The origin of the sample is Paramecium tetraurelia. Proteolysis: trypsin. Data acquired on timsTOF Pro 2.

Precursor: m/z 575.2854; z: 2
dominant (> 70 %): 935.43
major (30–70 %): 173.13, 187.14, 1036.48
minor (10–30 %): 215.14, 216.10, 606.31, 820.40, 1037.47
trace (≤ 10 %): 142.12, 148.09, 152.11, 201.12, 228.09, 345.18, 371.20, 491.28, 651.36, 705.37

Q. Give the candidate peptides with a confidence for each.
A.
1. LTDDVDTSGVK (prob. 99%)

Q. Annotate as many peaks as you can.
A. 187.14 (a2), 215.14 (b2), 491.28 (y5), 606.31 (y6), 705.37 (y7), 820.40 (y8), 935.43 (y9), 1036.48 (y10)

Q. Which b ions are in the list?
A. b2.

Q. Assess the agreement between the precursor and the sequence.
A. m/z calculated: 575.2853. Resulting error: +0.1 ppm.